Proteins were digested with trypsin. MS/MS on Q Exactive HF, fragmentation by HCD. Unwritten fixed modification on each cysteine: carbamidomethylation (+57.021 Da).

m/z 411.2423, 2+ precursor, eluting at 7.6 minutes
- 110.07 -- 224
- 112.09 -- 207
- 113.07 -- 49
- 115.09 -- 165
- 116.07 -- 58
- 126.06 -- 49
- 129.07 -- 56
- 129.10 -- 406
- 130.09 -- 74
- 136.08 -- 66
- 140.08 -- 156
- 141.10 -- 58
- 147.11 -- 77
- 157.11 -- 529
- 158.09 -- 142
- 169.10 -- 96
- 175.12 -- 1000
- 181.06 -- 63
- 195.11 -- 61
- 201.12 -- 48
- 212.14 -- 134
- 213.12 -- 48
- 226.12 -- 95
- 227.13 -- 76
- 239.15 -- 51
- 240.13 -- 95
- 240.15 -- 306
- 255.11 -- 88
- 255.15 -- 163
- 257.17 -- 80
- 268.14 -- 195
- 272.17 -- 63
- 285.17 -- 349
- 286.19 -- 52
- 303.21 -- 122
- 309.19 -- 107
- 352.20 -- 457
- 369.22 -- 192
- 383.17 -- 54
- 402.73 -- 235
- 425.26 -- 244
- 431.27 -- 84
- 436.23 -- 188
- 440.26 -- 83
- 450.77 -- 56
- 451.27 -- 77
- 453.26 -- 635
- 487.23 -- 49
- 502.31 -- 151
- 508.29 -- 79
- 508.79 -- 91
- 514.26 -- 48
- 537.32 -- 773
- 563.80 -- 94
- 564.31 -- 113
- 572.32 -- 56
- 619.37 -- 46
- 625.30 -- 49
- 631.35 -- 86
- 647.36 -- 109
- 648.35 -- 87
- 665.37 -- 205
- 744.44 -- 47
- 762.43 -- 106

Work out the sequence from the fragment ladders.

Charge 2+ and m/z 411.2423 put the neutral mass of the precursor at 820.470 Da.

Starting from water plus a proton (19.018), the y series reads from the C-terminus:
y1 175.12: +156.10 = R
y2 272.17: +97.05 = P
y3 369.22: +97.05 = P
y4 440.26: +71.04 = A
y5 537.32: +97.06 = P
y6 665.37: +128.05 = Q
Difference between MH+ and the last y ion: 156.11 = R

b series, read from the N-terminus, starting from a proton (1.007):
b2 285.17: +284.16 = a mass that would fit Q + R
b4 453.26: +168.09 = a mass that would fit A + P
b6 647.36: +194.10 = a mass that would fit G + H, or P + P
From the final b ion to the full peptide (MH+, water subtracted): 156.11 = R

RQPAPPR, calculated mass 820.467 Da, is the peptide that was matched.

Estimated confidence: confident
Matched peaks:
| m/z | ion |
|---|---|
| 175.12 | y1 |
| 537.32 | y5 |
| 453.26 | b4 |
| 157.11 | y1-H2O |
| 352.20 | y3-NH3 |
| 285.17 | b2 |
| 425.26 | a4 |
| 402.73 | parent-NH3(2+) |
| 112.09 | R-NH3 immonium |
| 665.37 | y6 |
| 268.14 | b2-NH3 |
| 369.22 | y3 |
| 436.23 | b4-NH3 |
| 255.15 | y2-NH3 |
| 158.09 | y1-NH3 |
| 647.36 | b6 |
| 169.10 | int(PA) |
| 226.12 | int(QP) |
| 648.35 | y6-NH3 |
| 440.26 | y4 |
| 257.17 | a2 |
| 227.13 | b4(2+) |
| 272.17 | y2 |
| 195.11 | int(PP) |
| 141.10 | int(PA-CO) |
| 619.37 | a6 |